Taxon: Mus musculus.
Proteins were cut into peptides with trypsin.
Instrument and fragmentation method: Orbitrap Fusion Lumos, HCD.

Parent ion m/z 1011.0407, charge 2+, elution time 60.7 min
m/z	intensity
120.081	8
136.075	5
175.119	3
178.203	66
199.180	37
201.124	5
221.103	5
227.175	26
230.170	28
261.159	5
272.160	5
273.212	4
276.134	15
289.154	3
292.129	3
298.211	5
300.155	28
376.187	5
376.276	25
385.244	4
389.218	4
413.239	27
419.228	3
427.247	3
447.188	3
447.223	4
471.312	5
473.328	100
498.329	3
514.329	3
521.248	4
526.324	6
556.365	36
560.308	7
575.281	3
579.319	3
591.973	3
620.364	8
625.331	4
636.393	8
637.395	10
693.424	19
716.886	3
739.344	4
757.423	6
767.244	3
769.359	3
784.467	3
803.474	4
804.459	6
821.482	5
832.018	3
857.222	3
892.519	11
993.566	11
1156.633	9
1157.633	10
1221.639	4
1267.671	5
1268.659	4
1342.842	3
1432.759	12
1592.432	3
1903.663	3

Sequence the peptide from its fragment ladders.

The precursor appears at m/z 1011.0407 with charge 2+; its neutral mass is 2020.067 Da.

y series, read from the C-terminus, beginning at water plus a proton (19.018):
y1 376.276: +357.258 = K(+229.16)
y2 473.328: +97.052 = P
y3 620.364: +147.036 = M(+15.99)
y4 757.423: +137.059 = H
MH+ exceeds the last y ion by 1263.65, corresponding to a gap, not read here

Here is the b series, read from the N-terminus and starting from a proton (1.007):
b2 227.175: +226.168 = maybe L/I + L/I
b3 298.211: +71.036 = A
b4 413.239: +115.028 = D
b5 526.324: +113.085 = L/I

Joining the ladders at b 526.324 and y 757.423: 738.33 = a gap, not read here

Putting the steps together: <226.168>ADL<738.33>HM(ox)PK(tmt). This is not a full sequence. I and L are not distinguished.

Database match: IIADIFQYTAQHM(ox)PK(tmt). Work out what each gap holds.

226.168 Da is II, whose residues add up to 226.168.
738.33 Da is FQYTAQ, whose residues add up to 738.334.
Whole peptide: calculated 2020.065 Da, measured 2020.067.

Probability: 0.99
Interpreted peaks: 120.081 Imm-F; 136.075 Imm-Y; 199.180 a2+; 227.175 b2+; 230.170 tag ion; 298.211 b3+; 300.155 internal-IAD; 376.187 internal-DIF; 376.276 y1+; 385.244 a4+; 389.218 internal-IFQ; 413.239 b4+; 447.223 internal-ADIF; 473.328 y2+; 498.329 a5+; 526.324 b5+; 556.365 y3-CH4SO+; 620.364 y3+; 693.424 y4-CH4SO+; 757.423 y4+; 821.482 y5-CH4SO+; 892.519 y6-CH4SO+; 993.566 y7-CH4SO+; 1156.633 y8-CH4SO+; 1157.633 y8-CH4SO+ iso1